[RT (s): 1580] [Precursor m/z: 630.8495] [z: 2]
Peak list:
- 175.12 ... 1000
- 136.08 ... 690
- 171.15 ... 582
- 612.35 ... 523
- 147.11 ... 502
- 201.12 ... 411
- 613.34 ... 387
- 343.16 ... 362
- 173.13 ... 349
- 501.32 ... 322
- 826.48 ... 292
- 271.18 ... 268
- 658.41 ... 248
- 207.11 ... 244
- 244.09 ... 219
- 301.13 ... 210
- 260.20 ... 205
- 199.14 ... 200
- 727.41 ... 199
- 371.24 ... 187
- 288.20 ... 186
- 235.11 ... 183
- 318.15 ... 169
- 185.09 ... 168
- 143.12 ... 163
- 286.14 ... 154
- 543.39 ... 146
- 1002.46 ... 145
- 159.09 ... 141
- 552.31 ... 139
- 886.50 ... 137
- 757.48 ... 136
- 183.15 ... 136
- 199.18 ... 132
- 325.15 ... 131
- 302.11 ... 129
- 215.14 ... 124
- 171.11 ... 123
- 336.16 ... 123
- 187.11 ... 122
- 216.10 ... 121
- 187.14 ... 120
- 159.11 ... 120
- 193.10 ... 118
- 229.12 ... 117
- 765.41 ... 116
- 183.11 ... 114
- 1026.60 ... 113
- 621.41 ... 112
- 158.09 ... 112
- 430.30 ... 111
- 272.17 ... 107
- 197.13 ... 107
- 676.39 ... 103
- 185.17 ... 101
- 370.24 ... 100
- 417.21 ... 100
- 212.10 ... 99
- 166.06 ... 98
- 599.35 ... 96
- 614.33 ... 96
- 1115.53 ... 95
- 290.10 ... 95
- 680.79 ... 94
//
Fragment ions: 175.12 is y1 +R; 371.24 is y3 +PV; 599.35 is y5 +DI; 727.41 is y6 +Q; 826.48 is y7 +V; 1026.60 is y9 +TV; 235.11 is b2 +SF; 336.16 is b3 +T; 158.09 is y1-NH3; 318.15 is b3-H2O; 417.21 is b4-H2O; 207.11 is a2; 343.16 is internal VQD
Suggested sequence: SFTVVQDIPVR (99%)
Mods: none; Formula: C57H93N15O17; Calculated monoisotopic mass: 1259.6874 Da; Precursor mass error: -2.3 ppm; Cleavages seen: 7 of 10; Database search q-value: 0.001; Specificity: one end was not made by the enzyme

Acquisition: Enzyme: trypsin. MS/MS on Orbitrap Exploris 240, fragmentation by HCD.